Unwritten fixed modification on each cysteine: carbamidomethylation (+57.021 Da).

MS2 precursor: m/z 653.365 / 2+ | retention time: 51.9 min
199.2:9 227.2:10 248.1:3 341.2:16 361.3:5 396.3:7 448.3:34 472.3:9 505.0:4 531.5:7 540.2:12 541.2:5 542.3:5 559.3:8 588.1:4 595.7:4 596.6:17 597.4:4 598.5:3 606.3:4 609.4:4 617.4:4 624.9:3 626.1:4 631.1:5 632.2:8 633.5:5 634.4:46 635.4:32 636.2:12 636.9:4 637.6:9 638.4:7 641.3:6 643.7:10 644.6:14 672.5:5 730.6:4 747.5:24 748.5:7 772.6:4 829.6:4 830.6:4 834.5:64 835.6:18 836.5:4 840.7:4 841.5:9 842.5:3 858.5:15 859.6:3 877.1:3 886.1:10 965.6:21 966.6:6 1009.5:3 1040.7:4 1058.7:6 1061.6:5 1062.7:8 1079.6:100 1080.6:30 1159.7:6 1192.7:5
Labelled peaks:
a2	199.2
b2	227.2
y2	248.1
b3	341.2
y3	361.3
y4	448.3
b4	472.3
y9(2+)	540.2
b5	559.3
y5-NH3	617.4
y5	634.4
prec-H2O(2+)	644.6
b6	672.5
y6	747.5
y6 M+1	748.5
y7	834.5
y7 M+1	835.6
b7-NH3	841.5
b7-NH3 M+1	842.5
b7	858.5
b7 M+1	859.6
y8	965.6
y8 M+1	966.6
b9-H2O	1040.7
b9	1058.7
y9-H2O	1061.6
y9-NH3	1062.7
y9	1079.6
y9 M+1	1080.6
b10	1159.7
y10	1192.7
Peptide matches:
1. ILNMSLWSLTK (firm, 99%)
Molecular formula: C60H100N14O16S
Theoretical neutral mass: 1304.7162 Da
Matched intensity: 71%
Bonds covered: 10 of 10
Organism: Homo sapiens
Observed mass: 1304.715 Da
Peptide ends: one end was not made by the enzyme
Order not shown by the fragments: none

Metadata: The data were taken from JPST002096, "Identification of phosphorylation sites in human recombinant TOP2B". Species sampled: Homo sapiens. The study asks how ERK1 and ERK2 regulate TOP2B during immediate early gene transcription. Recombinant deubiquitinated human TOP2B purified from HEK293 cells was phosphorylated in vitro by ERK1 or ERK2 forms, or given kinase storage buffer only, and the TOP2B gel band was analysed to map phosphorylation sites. Sample details: strain: HEK293 (protein source); material: recombinant deubiquitinated TOP2B protein, gel band; method: nano C18 LC-MS/MS, LTQ-Orbitrap Velos Pro, CID top-10. The proteins were cleaved with trypsin. MS/MS fragmentation: CID. Fragments were measured at unit resolution, so match them within 0.5 m/z.